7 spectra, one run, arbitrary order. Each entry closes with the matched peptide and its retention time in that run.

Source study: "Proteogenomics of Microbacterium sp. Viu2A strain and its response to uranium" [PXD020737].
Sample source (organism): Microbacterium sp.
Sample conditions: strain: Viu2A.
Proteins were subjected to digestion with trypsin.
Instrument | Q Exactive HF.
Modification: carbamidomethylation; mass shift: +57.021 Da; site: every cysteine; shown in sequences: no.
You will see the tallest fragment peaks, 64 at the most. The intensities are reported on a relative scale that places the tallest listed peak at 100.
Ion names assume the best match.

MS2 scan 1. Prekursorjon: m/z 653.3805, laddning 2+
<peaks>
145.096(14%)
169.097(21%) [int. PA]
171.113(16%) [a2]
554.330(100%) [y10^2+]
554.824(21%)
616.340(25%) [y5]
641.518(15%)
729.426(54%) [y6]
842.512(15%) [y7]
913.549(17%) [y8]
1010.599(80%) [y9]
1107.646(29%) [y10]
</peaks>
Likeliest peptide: PTPPAIIALQER - confident, 99%
Elution time: 74.8 minutes

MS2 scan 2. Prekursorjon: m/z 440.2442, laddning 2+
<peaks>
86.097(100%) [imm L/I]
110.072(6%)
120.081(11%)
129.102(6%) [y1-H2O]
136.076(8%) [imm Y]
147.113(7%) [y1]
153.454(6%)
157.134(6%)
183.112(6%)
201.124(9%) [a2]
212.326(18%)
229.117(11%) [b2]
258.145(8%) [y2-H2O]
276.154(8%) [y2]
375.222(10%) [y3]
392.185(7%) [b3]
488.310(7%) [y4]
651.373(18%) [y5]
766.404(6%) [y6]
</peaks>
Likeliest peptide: LDYLVEK - confident, 99%
Elution time: 50.0 minutes

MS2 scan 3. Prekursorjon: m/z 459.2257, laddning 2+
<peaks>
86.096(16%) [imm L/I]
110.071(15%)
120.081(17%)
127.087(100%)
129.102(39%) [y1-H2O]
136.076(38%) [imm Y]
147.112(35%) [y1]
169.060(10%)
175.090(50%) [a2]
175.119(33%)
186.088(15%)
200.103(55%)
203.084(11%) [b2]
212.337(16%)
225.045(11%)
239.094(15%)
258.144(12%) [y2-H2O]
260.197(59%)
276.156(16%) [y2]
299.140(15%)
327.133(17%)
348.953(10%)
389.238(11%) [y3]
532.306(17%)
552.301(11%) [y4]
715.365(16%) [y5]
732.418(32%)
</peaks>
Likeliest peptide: AMYYIEK - confident, 99%
Elution time: 45.0 minutes

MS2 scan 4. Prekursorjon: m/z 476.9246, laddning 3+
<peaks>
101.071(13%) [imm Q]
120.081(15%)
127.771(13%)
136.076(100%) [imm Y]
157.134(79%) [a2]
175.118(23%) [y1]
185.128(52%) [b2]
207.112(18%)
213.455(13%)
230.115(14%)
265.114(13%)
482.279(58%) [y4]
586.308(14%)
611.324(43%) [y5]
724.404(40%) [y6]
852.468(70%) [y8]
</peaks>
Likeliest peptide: IAYTQGALEGLHR - confident, 99%
Elution time: 53.8 minutes

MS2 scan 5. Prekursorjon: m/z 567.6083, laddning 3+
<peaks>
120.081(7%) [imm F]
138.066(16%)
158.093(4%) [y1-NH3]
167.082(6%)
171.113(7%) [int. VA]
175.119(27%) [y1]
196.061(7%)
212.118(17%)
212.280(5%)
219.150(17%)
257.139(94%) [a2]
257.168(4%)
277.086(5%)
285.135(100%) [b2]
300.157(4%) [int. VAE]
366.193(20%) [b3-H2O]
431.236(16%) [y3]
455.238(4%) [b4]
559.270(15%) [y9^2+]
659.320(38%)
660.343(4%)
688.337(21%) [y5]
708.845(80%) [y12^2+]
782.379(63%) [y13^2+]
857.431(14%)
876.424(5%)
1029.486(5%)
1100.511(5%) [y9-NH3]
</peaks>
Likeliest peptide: HFVAEASRDQEQQR - confident, 99%
Elution time: 18.6 minutes

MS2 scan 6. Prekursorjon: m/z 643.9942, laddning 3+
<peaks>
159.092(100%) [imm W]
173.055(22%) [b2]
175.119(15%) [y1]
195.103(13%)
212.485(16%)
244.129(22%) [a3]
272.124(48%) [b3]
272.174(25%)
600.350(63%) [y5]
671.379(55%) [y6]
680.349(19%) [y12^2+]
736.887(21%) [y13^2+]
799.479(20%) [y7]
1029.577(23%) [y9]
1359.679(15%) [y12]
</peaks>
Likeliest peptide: DGVWIDSQTEKAPNLTR - confident, 99%
Elution time: 67.2 minutes

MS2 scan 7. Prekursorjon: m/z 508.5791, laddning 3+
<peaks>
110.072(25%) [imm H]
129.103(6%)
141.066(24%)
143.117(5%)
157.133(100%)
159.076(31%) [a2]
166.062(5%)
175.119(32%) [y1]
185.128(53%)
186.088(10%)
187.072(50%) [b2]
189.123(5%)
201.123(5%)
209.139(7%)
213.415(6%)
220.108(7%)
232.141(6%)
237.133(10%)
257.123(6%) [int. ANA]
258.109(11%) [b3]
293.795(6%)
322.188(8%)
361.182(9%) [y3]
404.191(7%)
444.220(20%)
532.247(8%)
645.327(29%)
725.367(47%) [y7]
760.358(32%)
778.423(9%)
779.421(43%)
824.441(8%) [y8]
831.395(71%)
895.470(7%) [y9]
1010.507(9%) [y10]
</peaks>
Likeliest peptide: GEANAADAVGAHVGER - confident, 99%
Likely co-fragmented peptide: AIADIQNDR (2+), giving b2 185.128, y3 404.191, y4 532.247, y6 760.358, y7 831.395
Elution time: 31.7 minutes